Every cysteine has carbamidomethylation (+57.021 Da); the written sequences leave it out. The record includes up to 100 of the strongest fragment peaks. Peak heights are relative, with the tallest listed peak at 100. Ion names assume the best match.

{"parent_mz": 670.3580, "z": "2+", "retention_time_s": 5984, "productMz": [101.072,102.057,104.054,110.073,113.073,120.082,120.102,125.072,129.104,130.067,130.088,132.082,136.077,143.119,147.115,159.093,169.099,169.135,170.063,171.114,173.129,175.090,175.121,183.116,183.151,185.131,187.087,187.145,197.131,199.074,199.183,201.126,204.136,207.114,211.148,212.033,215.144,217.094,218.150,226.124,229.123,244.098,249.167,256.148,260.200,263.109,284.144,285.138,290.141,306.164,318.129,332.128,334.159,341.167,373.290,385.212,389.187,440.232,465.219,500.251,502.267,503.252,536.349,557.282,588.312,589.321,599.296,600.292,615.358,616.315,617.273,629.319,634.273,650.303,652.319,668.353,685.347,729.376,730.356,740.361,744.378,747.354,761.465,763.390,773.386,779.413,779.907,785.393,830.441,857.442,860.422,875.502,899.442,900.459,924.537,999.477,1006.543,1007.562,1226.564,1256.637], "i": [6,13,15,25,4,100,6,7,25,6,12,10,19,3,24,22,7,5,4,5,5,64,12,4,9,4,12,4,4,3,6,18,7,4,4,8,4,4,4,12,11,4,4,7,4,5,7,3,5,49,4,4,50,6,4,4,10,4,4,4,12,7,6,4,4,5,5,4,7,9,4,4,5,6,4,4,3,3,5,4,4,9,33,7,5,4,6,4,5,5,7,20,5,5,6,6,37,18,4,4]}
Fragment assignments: 147.115 y1 +K | 260.200 y2 +I | 373.290 y3 +L | 536.349 y4 +Y | 761.465 y6 +PQ | 875.502 y7 +N | 1006.543 y8 +M | 334.159 b2 +FW | 129.104 y1-H2O | 130.088 y1-NH3 | 588.312 y9-NH3++ | 306.164 a2 | 389.187 internal PQY | 615.358 internal PQYLI | 101.072 immonium Q | 104.054 immonium M | 120.082 immonium F | 136.077 immonium Y | 159.093 immonium W
Proposed sequence: FWMNPQYLIK (very strong)
Modified residues: none
Elemental formula: C66H94N14O14S
Calculated monoisotopic mass: 1338.6795 Da
Share of listed intensity explained: 45%
Backbone bonds with an ion: 7 of 9
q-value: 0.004
Source protein: Calpain-2 catalytic subunit (CAPN2, P17655)
Taxon: Homo sapiens
Specificity: one end was not made by the enzyme

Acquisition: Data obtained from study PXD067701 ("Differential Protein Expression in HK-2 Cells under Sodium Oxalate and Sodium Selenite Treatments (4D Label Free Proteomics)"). The sample analysed here came from Homo sapiens. The sample: strain: HK-2; material: cells. Protein digestion was performed with trypsin. Spectra were recorded on Q Exactive using HCD fragmentation.